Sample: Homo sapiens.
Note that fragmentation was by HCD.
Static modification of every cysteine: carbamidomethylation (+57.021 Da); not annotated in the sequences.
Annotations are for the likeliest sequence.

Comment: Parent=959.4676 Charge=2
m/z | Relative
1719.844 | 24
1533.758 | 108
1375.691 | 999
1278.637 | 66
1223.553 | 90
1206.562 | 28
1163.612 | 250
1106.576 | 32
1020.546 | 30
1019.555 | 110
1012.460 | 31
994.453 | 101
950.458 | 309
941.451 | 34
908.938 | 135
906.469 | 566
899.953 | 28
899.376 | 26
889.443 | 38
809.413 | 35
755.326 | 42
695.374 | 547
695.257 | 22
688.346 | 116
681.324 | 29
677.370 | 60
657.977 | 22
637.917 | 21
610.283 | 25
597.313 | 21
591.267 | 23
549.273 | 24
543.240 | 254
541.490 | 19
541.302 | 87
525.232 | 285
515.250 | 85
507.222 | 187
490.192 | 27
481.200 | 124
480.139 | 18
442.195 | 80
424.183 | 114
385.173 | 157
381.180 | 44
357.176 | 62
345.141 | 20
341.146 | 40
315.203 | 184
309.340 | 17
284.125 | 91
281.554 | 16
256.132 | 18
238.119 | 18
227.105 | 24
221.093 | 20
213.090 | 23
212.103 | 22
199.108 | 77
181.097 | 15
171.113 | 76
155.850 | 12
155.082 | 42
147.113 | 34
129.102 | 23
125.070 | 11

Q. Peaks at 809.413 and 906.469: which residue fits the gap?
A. A gap of 97.056 fits proline (P), residue mass 97.053.

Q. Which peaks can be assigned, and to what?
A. 147.113 is y1, 315.203 is y3, 541.302 is y5, 695.374 is y7, 809.413 is y8, 906.469 is y9, 1019.555 is y10, 1106.576 is y11, 1163.612 is y12, 1278.637 is y13, 1375.691 is y14, 688.346 is y14++, 1533.758 is y16, 908.938 is y19++, 199.108 is b2, 256.132 is b3, 385.173 is b4, 442.195 is b5, 543.240 is b6, 755.326 is b8, 899.376 is b10, 1012.460 is b11, 1223.553 is b13, 129.102 is y1-H2O, 677.370 is y7-H2O, 889.443 is y9-NH3, 181.097 is b2-H2O, 238.119 is b3-H2O, 424.183 is b5-H2O, 525.232 is b6-H2O, 994.453 is b11-H2O, 171.113 is a2, 357.176 is a4, 515.250 is a6, 950.458 is precursor-H2O++, 155.082 is internal PG, 212.103 is internal PN, 213.090 is internal PD, 227.105 is internal PE, 284.125 is internal PGE, 341.146 is internal PGEG, 345.141 is internal GEGT, 381.180 is internal PGPE

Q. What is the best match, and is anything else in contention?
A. TPGEGTPDGSLPNPGPEPAK
Confidence in the match: 99%

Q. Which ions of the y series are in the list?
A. y1, y3, y5, y7, y8, y9, y10, y11, y12, y13, y14, y16 and y19.

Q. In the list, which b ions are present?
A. b2, b3, b4, b5, b6, b8, b10, b11 and b13.

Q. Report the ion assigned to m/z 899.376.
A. The annotation at m/z 899.376 is b10, which stands for the first 10 residues (TPGEGTPDGS), charge 1+.